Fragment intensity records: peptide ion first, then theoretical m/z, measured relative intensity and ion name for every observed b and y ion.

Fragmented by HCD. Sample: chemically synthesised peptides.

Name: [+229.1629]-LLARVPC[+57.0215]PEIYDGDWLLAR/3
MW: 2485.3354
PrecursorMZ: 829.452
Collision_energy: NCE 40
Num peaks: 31
175.119 62 y(1)
246.156 12 y(2)
342.242 24 b(4)(2+)
343.254 37 b(1)
359.240 10 y(3)
440.303 4 b(6)(2+)
456.338 26 b(2)
472.324 8 y(4)
520.318 10 b(7)(2+)
527.375 20 b(3)
568.844 4 b(8)(2+)
633.366 32 b(9)(2+)
658.404 100 y(5)
683.477 7 b(4)
689.908 13 b(10)(2+)
771.439 7 b(11)(2+)
773.430 4 y(6)
782.545 3 b(5)
828.953 14 b(12)(2+)
830.452 97 y(7)
914.977 25 b(14)(2+)
945.479 14 y(8)
1008.017 2 b(15)(2+)
1039.628 4 b(7)
1108.542 21 y(9)
1156.619 3 b(18)(2+)
1221.626 12 y(10)
1265.724 6 b(9)
1350.669 2 y(11)
1447.722 10 y(12)
1704.805 3 y(14)

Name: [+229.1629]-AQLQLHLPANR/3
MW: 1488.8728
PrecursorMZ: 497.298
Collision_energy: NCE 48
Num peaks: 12
175.119 25 y(1)
229.130 5 y(4)(2+)
289.162 4 y(2)
301.207 36 b(1)
360.199 6 y(3)
429.266 100 b(2)
457.252 50 y(4)
542.350 36 b(3)
570.336 11 y(5)
670.409 37 b(4)
707.395 4 y(6)
783.493 5 b(5)

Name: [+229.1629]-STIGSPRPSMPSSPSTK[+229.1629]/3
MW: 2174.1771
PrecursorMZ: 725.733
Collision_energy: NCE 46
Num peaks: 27
317.202 70 b(1)
331.208 6 y(4)(2+)
376.276 73 y(1)
418.250 100 b(2)
464.774 15 b(7)(2+)
466.766 2 y(7)(2+)
477.323 38 y(2)
531.334 51 b(3)
556.817 5 b(9)(2+)
564.355 34 y(3)
588.355 94 b(4)
622.337 4 b(10)(2+)
661.408 79 y(4)
675.387 97 b(5)
702.379 1 y(11)(2+)
714.379 5 b(12)(2+)
748.440 22 y(5)
750.906 3 y(12)(2+)
757.895 3 b(13)(2+)
772.440 6 b(6)
835.472 13 y(6)
928.541 5 b(7)
932.525 31 y(7)
1063.566 2 y(8)
1150.598 2 y(9)
1243.667 2 b(10)
1247.650 4 y(10)

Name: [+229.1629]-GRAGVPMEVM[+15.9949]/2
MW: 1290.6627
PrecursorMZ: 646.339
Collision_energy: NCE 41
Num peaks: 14
166.053 47 y(1)
265.122 12 y(2)
335.714 10 b(5)(2+)
384.240 32 b(6)(2+)
443.293 6 b(2)
449.760 37 b(7)(2+)
514.281 100 b(8)(2+)
563.816 9 b(9)(2+)
571.351 9 b(4)
622.258 2 y(5)
670.420 23 b(5)
767.473 4 b(6)
898.513 19 b(7)
1027.556 41 b(8)

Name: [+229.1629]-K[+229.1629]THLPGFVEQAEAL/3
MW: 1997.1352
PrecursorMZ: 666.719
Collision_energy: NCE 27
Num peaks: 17
132.102 18 y(1)
203.139 33 y(2)
332.182 4 y(3)
403.219 1 y(4)
413.271 7 b(3)(2+)
469.813 29 b(4)(2+)
518.339 1 b(5)(2+)
531.277 1 y(5)
546.850 5 b(6)(2+)
620.384 49 b(7)(2+)
669.919 78 b(8)(2+)
734.440 100 b(9)(2+)
798.469 78 b(10)(2+)
833.988 53 b(11)(2+)
898.509 47 b(12)(2+)
934.028 9 b(13)(2+)
938.619 13 b(4)

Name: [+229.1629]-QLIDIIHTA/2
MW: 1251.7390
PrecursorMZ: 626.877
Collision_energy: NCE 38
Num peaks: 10
191.103 7 y(2)
328.162 24 y(3)
358.229 17 b(1)
471.313 18 b(2)
531.829 5 b(7)(2+)
582.353 5 b(8)(2+)
584.397 11 b(3)
699.424 100 b(4)
812.508 61 b(5)
925.592 34 b(6)

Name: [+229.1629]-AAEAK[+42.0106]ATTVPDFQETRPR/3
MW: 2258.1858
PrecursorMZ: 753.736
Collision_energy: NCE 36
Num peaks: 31
175.119 11 y(1)
265.164 24 y(4)(2+)
272.172 31 y(2)
301.207 16 b(1)
371.718 68 b(5)(2+)
407.237 25 b(6)(2+)
428.273 5 y(3)
457.761 18 b(7)(2+)
467.249 100 y(7)(2+)
501.287 27 b(3)
529.320 14 y(4)
572.324 43 b(4)
573.289 74 y(9)(2+)
622.823 13 y(10)(2+)
658.363 7 y(5)
673.347 5 y(11)(2+)
723.870 4 y(12)(2+)
742.430 98 b(5)
786.422 7 y(6)
813.467 54 b(6)
914.514 18 b(7)
916.467 15 b(15)(2+)
933.490 28 y(7)
980.000 11 y(17)(2+)
1015.562 21 b(8)
1043.044 5 b(17)(2+)
1048.517 6 y(8)
1114.631 5 b(9)
1145.570 61 y(9)
1244.638 5 y(10)
1326.710 8 b(11)

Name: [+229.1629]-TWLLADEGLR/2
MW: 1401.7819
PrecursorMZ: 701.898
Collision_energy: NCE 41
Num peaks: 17
175.119 59 y(1)
288.203 2 y(2)
331.218 43 b(1)
345.224 49 y(3)
474.267 100 y(4)
517.297 40 b(2)
589.294 3 y(5)
630.381 56 b(3)
660.331 9 y(6)
743.465 30 b(4)
773.415 16 y(7)
814.502 13 b(5)
886.499 16 y(8)
929.529 37 b(6)
1058.572 8 b(7)
1072.579 17 y(9)
1115.593 9 b(8)

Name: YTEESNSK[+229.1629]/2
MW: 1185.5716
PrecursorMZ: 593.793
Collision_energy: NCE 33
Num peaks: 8
265.118 29 b(2)
376.276 36 y(1)
463.308 66 y(2)
523.203 14 b(4)
577.351 48 y(3)
664.383 100 y(4)
793.425 56 y(5)
922.468 50 y(6)

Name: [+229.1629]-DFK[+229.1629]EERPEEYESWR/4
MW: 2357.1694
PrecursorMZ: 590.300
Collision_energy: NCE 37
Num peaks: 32
175.119 94 y(1)
345.197 44 b(1)
361.198 11 y(2)
421.908 41 b(6)(3+)
425.265 51 b(3)(2+)
448.230 67 y(3)
454.259 3 b(7)(3+)
489.787 100 b(4)(2+)
492.266 8 b(2)
497.273 22 b(8)(3+)
540.287 43 b(9)(3+)
548.241 13 y(8)(2+)
554.308 55 b(5)(2+)
577.273 43 y(4)
594.642 25 b(10)(3+)
622.978 8 y(12)(3+)
626.291 22 y(9)(2+)
632.359 7 b(6)(2+)
637.656 71 b(11)(3+)
666.667 58 b(12)(3+)
672.000 59 y(13)(3+)
690.813 88 y(10)(2+)
728.693 49 b(13)(3+)
740.336 64 y(5)
755.334 7 y(11)(2+)
809.927 7 b(9)(2+)
869.379 49 y(6)
891.459 6 b(10)(2+)
955.980 19 b(11)(2+)
998.421 19 y(7)
999.496 25 b(12)(2+)
1095.474 72 y(8)

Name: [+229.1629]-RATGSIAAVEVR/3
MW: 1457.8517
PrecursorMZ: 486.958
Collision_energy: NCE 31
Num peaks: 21
175.119 22 y(1)
193.639 2 b(1)(2+)
251.653 2 y(4)(2+)
274.187 82 y(2)
308.192 2 b(4)(2+)
351.708 12 b(5)(2+)
403.230 8 y(3)
408.250 15 b(6)(2+)
443.769 26 b(7)(2+)
479.288 53 b(8)(2+)
502.298 15 y(4)
528.822 31 b(9)(2+)
573.336 22 y(5)
593.343 100 b(10)(2+)
642.877 5 b(11)(2+)
644.373 33 y(6)
702.410 4 b(5)
757.457 2 y(7)
815.494 2 b(6)
886.531 2 b(7)
957.568 6 b(8)

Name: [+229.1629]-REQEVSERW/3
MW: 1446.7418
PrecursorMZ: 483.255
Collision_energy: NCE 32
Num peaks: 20
193.639 4 b(1)(2+)
205.097 12 y(1)
258.161 15 b(2)(2+)
289.140 2 y(4)(2+)
322.190 6 b(3)(2+)
361.198 25 y(2)
386.271 2 b(1)
386.711 28 b(4)(2+)
436.245 14 b(5)(2+)
479.761 35 b(6)(2+)
515.314 20 b(2)
544.283 83 b(7)(2+)
577.273 100 y(4)
622.333 3 b(8)(2+)
676.341 59 y(5)
772.415 3 b(4)
805.384 16 y(6)
933.442 11 y(7)
1062.485 4 y(8)
1087.558 3 b(7)

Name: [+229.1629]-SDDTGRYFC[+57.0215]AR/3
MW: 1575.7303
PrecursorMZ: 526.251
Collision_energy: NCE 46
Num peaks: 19
175.119 69 y(1)
246.156 17 y(2)
317.202 13 b(1)
406.187 28 y(3)
431.217 28 b(6)(2+)
432.229 66 b(2)
465.224 5 y(7)(2+)
512.748 7 b(7)(2+)
515.748 34 y(8)(2+)
547.256 100 b(3)
553.255 46 y(4)
573.261 7 y(9)(2+)
586.283 7 b(8)(2+)
630.775 2 y(10)(2+)
648.304 12 b(4)
666.298 2 b(9)(2+)
701.817 2 b(10)(2+)
705.325 11 b(5)
716.318 52 y(5)